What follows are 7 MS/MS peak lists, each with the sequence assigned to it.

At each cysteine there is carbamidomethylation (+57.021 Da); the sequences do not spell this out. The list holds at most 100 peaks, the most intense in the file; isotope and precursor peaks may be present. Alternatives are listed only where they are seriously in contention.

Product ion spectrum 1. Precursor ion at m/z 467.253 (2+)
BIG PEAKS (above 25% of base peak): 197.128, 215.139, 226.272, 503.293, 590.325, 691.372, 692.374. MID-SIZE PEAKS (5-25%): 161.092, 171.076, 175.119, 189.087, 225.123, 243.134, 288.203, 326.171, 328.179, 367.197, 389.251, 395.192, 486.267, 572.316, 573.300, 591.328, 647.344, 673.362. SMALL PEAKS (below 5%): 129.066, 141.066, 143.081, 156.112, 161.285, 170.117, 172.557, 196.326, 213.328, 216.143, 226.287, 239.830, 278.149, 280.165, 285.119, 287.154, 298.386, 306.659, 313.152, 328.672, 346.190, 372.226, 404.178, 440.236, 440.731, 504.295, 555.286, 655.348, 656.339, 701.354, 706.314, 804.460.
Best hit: ELTSNTLR (99%)
Formula: C38H68N12O15; Intensity explained: 74%; Species: Chlamydomonas reinhardtii
Ions assigned: y6 at 691.37, a2 at 215.14, y5 at 590.33, y4 at 503.29, y6 isotope at 692.37, y3 at 389.25, y1 at 175.12, y5 isotope at 591.33, b3-H2O at 326.17, y4-NH3 at 486.27, b2-H2O at 225.12, y5-NH3 at 573.30, b2 at 243.13, y2 at 288.20, y5-H2O at 572.32, int. TS at 189.09, int. TS-CO at 161.09, int. TS-H2O at 171.08, y6-H2O at 673.36, y4 isotope at 504.30, int. TSNT at 404.18, y7 at 804.46, y3-NH3 at 372.23, a2 isotope at 216.14, y5-NH3(2+) at 287.15, y6(2+) at 346.19

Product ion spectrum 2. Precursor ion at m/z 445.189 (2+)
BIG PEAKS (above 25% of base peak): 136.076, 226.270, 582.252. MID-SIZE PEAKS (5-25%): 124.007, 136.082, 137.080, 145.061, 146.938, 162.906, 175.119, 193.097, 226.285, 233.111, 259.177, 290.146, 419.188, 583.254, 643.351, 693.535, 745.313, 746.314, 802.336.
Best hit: SGYYEDR (99%)
Formula: C38H52N10O15; Intensity explained: 62%
Ions assigned: imm. Y at 136.08, y4 at 582.25, y5 at 745.31, y3 at 419.19, y1 at 175.12, y2 at 290.15, b2 at 145.06, y4 isotope at 583.25, y6 at 802.34, y5 isotope at 746.31, imm. Y isotope at 137.08

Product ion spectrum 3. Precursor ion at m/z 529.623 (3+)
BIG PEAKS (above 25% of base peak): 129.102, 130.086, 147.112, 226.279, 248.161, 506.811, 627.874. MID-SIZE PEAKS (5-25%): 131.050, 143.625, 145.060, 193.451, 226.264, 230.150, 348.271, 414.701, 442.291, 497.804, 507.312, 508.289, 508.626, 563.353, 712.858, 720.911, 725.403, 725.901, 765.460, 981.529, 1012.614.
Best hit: M(+15.99)GQEIEVRPGIITK (90%)
Formula: C68H119N19O22S; Intensity explained: 52%; Species: Chlamydomonas reinhardtii
Ions assigned: y2 at 248.16, y11(2+) at 627.87, y1-NH3 at 130.09, y9(2+) at 506.81, y1 at 147.11, y1-H2O at 129.10, y10(2+) at 563.35, p-CH4SO(3+) at 508.29, y2-H2O at 230.15, y8(2+) at 442.29, p-CH4SO(3+) isotope at 508.63, y9 at 1012.61, y9(2+) isotope at 507.31, y9-H2O(2+) at 497.80

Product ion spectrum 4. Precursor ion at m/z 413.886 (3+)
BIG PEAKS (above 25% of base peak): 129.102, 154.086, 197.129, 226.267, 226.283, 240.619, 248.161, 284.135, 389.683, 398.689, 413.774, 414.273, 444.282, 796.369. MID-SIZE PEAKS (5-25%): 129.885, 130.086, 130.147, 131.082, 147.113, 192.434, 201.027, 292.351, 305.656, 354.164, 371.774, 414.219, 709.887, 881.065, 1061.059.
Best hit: HRADSASAPVTK (90%)
Formula: C51H86N18O18; Intensity explained: 42%; Species: Chlamydomonas reinhardtii
Ions assigned: b8 at 796.37, b4(2+) at 240.62, b8-H2O(2+) at 389.68, y4 at 444.28, b5(2+) at 284.14, b8(2+) at 398.69, y2 at 248.16, y1-H2O at 129.10, int. PV at 197.13, y1 at 147.11, y1-NH3 at 130.09, b7-H2O(2+) at 354.16

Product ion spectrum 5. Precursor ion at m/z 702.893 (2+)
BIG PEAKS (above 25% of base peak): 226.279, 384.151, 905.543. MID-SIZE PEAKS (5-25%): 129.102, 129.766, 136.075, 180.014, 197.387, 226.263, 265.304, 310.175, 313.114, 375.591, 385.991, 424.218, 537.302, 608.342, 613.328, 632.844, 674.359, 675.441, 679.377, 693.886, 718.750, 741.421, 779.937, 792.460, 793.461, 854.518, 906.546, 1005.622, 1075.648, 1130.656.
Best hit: QSNAVLLAAIGGYK (99%)
Formula: C63H105N17O19; Intensity explained: 49%; Species: Chlamydomonas reinhardtii
Ions assigned: y9 at 905.54, b4-NH3 at 384.15, b6 at 613.33, y8 at 792.46, b3-NH3 at 313.11, y7 at 679.38, y4 at 424.22, p-H2O(2+) at 693.89, y9 isotope at 906.55, imm. Y at 136.08, y6 at 608.34, y1-H2O at 129.10, y8 isotope at 793.46, y11 at 1075.65, y5 at 537.30, y2 at 310.18

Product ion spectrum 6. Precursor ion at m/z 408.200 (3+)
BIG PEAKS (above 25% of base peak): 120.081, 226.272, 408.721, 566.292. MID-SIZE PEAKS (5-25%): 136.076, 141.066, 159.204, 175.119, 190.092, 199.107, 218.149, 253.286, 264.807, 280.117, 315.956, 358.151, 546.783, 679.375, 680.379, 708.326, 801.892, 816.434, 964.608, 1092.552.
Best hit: ADGYHIDYLR (90%)
Formula: C55H79N15O17; Intensity explained: 26%; Species: Chlamydomonas reinhardtii
Ions assigned: y4 at 566.29, y5 at 679.38, imm. Y at 136.08, y6 at 816.43, y5 isotope at 680.38, int. GYH at 358.15, y1 at 175.12

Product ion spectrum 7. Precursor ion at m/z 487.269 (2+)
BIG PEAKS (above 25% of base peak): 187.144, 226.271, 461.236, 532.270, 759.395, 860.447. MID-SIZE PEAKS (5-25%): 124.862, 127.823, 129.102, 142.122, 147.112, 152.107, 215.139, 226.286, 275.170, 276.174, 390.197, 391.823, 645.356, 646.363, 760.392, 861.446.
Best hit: LTNLAADGAK (99%)
Formula: C41H72N12O15; Intensity explained: 63%; Species: Chlamydomonas reinhardtii
Ions assigned: y6 at 532.27, y8 at 759.40, a2 at 187.14, y5 at 461.24, y9 at 860.45, y7 at 645.36, y8 isotope at 760.39, y1-H2O at 129.10, y9 isotope at 861.45, y4 at 390.20, b2 at 215.14, y1 at 147.11, y7 isotope at 646.36, y3 at 275.17

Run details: Organisms in this study: Synechocystis sp. PCC 6803 and Chlamydomonas reinhardtii. The study identifies interaction partners of the chloroplast protein VIA1 and the thylakoid remodelling factor VIPP1, using FLAG and anti-VIPP1 co-immunoprecipitation with mass spectrometry in Chlamydomonas reinhardtii under standard and high light, in wild type and via1 backgrounds, with bead-only or untagged controls. A FLAG IP of a tagged VIA1 ortholog in Synechocystis sp. PCC 6803 tests conservation. The protease used was trypsin. Spectra were acquired by HCD fragmentation.